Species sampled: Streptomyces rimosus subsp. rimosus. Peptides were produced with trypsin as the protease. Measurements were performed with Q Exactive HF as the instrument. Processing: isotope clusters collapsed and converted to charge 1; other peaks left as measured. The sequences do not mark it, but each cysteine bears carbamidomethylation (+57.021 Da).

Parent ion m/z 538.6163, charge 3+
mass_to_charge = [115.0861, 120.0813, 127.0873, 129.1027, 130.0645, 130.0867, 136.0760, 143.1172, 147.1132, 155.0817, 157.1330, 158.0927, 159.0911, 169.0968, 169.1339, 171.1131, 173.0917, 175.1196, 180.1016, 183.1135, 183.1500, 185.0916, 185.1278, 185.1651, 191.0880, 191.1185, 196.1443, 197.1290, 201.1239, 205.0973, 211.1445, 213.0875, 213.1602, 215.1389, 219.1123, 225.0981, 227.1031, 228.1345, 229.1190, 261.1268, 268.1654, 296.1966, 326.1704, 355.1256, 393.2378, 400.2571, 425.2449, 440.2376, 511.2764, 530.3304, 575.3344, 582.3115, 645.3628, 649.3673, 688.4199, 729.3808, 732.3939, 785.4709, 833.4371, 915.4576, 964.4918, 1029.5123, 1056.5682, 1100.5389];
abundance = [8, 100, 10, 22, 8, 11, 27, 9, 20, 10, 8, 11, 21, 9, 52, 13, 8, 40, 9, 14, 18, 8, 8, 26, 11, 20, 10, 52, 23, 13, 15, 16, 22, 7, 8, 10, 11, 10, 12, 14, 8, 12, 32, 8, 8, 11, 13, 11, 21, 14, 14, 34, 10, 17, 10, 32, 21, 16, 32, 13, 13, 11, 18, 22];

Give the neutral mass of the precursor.
1612.827 Da, i.e. (m/z − 1.00728) × 3.

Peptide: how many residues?
It contains 15 residues.

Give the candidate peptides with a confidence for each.
FAPVVANWFAAHAGR
P(correct): 99%

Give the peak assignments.
| m/z | ion |
|---|---|
| 120.0813 | immonium F |
| 175.1196 | y1 |
| 582.3115 | y6 |
| 729.3808 | y7 |
| 1100.5389 | y10 |
| 159.0911 | immonium W |
| 511.2764 | y5 |
| 191.1185 | a2 |
| 915.4576 | y8 |
| 296.1966 | PVV internal |
| 1029.5123 | y9 |
| 440.2376 | y4 |
| 158.0927 | y1-17 |
| 219.1123 | b2 |
| 268.1654 | APV internal |